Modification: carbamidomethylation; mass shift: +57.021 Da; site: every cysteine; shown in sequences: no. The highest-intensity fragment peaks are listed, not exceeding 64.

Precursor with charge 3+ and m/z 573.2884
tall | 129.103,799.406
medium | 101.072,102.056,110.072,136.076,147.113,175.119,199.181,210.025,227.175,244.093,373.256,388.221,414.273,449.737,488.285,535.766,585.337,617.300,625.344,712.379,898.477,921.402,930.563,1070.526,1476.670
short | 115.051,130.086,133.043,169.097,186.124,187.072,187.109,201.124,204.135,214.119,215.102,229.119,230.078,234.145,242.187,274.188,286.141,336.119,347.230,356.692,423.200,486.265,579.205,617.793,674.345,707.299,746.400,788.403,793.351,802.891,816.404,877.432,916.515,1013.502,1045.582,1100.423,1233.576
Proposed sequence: IKGGEYGDVSSHDVVR
Conf.: high
Mods: none
Molecular formula: C73H116N22O26
Monoisotopic mass: 1716.8431 Da
Mass error: +0.2 ppm
Backbone bonds with an ion: 13 of 15
Measured neutral mass: 1716.843 Da
Order not shown by the fragments: G3-E5
Ions assigned: Imm-E at 102.06 | Imm-H at 110.07 | int(GG) at 115.05 | Imm-Y at 136.08 | int(VS-H2O) at 169.10 | y1 at 175.12 | int(KG) at 186.12 | int(GE) at 187.07 | int(VS) at 187.11 | int(DV) at 215.10 | b2 at 242.19 | int(GGE) at 244.09 | y2 at 274.19 | int(YGD) at 336.12 | y6 2+ at 356.69 | y3 at 373.26 | y8 2+ at 449.74 | y4 at 488.29 | y10 2+ at 535.77 | y11 2+ at 617.30 | y5 at 625.34 | y6 at 712.38 | y7 at 799.41 | y15 2+ at 802.89 | y8 at 898.48 | y9 at 1013.50 | y10 at 1070.53 | y11 at 1233.58 | y14 at 1476.67

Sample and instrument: This one is from Trypanosoma brucei. Protease used: trypsin. The measurements were made on Q Exactive. The peak lists were processed by MaxQuant, which moves fragments of known charge to their 1+ m/z.